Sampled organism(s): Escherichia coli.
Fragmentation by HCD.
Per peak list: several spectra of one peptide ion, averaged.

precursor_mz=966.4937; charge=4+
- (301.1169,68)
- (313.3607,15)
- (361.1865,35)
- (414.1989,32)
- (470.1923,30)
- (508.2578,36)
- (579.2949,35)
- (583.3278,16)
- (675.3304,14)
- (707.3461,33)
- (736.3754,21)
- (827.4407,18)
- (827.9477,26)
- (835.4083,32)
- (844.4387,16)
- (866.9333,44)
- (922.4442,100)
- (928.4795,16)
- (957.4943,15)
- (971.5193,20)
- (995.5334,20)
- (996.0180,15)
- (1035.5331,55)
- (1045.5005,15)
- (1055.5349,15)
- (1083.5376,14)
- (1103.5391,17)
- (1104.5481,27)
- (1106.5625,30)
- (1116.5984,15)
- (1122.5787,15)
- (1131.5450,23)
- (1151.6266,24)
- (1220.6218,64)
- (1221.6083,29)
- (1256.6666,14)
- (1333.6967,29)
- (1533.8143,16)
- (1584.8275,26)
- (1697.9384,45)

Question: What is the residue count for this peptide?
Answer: 34 residues.

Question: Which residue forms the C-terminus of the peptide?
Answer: That is arginine (R).

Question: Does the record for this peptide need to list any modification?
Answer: None to report.

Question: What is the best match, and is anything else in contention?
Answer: DNALMLSLLEENKLLPDEQYSLLNALSQQAFGER
Match probability: 0.99

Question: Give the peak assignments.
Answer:
mz,ion
922.44,y8
301.12,b3
1220.62,y11
1035.53,y9
1697.94,b15
508.26,y4
579.29,y5
361.19,y3
707.35,y6
414.20,b4
835.41,y7
1106.56,y10
470.19,internal PDEQ
1221.61,y11 13C
1333.70,y12
1584.83,b14
1131.55,y20-NH3(2+)
736.38,b13(2+)
971.52,b9
1533.81,y14
1256.67,b22-H2O(2+)
1083.54,y19(2+)

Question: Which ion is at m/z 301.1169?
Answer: The peak at m/z 301.1169 is b3: the first 3 residues (DNA), charge 1+.

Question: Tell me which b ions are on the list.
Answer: b3, b4, b9, b13, b14 and b15.

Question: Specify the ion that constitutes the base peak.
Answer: The peak at m/z 922.4442 comes from y8, that is, the last 8 residues (SQQAFGER), charge 1+.

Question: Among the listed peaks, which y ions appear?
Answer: y3, y4, y5, y6, y7, y8, y9, y10, y11, y12, y14 and y19.